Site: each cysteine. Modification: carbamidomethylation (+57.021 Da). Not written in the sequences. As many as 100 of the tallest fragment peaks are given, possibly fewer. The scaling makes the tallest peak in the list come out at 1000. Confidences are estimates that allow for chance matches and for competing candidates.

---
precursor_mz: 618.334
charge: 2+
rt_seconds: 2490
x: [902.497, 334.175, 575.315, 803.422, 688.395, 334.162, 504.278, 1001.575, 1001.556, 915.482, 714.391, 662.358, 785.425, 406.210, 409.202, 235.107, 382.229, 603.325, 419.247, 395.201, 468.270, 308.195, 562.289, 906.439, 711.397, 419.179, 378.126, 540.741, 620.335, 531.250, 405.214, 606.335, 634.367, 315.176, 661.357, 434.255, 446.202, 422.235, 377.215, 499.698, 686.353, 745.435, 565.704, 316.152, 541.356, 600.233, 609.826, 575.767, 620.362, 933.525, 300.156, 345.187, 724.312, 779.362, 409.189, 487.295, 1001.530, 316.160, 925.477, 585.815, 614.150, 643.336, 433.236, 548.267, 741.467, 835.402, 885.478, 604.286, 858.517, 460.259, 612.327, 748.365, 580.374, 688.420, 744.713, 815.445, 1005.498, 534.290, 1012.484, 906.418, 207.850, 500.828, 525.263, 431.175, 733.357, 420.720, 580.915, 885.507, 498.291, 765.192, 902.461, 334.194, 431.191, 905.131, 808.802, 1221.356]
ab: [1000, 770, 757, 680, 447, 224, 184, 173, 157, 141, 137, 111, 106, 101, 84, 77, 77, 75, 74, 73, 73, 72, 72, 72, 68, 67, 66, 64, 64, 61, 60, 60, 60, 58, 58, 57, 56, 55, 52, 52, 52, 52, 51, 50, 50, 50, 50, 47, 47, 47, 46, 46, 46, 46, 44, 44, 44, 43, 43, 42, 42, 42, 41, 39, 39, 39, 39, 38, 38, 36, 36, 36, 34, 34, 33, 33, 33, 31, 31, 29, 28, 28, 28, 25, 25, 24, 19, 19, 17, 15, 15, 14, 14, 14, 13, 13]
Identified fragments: 405.21 is y3 | 504.28 is y4 | 575.32 is y5 | 688.40 is y6 | 803.42 is y7 | 902.50 is y8 | 1001.56 is y9 | 235.11 is b2 | 334.18 is b3 | 548.27 is b5 | 661.36 is b6 | 785.43 is y7-18 | 885.48 is y8-17 | 316.16 is b3-18 | 643.34 is b6-18 | 714.39 is b7-18 | 609.83 is precursor-17^2 | 300.16 is internal DLA
Shortlist:
#1 SFVVDLAVTER [almost certain]
Mods: none; Formula: C55H90N14O18; Theoretical neutral mass: 1234.6558 Da; Explained intensity: 54%; Backbone bonds with an ion: 7 of 10; Neutral mass: 1234.653 Da; Order not shown by the fragments: S1-F2, T9-R11

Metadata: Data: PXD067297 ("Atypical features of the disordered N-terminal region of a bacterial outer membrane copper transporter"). Sample from Caulobacter vibrioides NA1000. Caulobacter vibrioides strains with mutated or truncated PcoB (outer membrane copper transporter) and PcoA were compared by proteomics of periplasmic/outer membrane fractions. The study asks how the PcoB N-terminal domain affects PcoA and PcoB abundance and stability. Experimental condition: strain: NA1000; medium: PYE. Digest: trypsin. Spectrometer: timsTOF Pro.